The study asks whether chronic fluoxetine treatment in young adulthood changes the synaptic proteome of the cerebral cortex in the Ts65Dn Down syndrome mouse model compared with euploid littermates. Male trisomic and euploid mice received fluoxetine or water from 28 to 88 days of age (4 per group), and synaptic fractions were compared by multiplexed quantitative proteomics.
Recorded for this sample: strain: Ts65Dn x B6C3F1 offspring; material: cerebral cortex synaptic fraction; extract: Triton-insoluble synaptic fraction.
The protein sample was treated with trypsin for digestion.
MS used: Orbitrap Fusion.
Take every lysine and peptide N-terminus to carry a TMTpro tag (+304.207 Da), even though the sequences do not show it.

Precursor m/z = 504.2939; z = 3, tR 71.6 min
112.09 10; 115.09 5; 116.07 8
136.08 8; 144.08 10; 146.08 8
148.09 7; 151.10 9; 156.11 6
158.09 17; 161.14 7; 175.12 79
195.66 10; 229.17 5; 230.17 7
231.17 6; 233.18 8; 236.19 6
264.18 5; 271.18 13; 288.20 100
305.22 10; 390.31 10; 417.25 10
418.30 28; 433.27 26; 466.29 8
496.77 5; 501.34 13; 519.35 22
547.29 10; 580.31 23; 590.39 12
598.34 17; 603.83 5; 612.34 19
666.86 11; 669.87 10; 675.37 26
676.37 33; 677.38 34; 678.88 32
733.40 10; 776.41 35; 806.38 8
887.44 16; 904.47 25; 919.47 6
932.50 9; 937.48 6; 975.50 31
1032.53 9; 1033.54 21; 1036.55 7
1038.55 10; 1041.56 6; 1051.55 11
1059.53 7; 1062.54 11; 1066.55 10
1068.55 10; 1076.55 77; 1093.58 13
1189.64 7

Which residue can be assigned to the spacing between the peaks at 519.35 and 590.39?
The spacing of 71.04 matches alanine (A), whose residue mass is 71.04.

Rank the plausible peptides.
ITAQGRYELR
ID confidence: confident

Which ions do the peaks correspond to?
288.20 [y(2)], 175.12 [y(1)], 1076.55 [y(9)-NH3], 776.41 [y(6)-NH3], 975.50 [y(8)-NH3], 418.30 [b(1)], 904.47 [y(7)-NH3], 580.31 [y(4)], 519.35 [b(2)], 612.34 [b(8)^2+], 158.09 [y(1)-NH3], 271.18 [y(2)-NH3], 501.34 [b(2)-H2O], 1093.58 [y(9)], 590.39 [b(3)], 305.22 [tag ion], 417.25 [y(3)], 390.31 [a(1)], 112.09 [Imm-R-NH3], 547.29 [y(9)^2+], 466.29 [b(6)^2+], 136.08 [Imm-Y], 496.77 [y(8)^2+]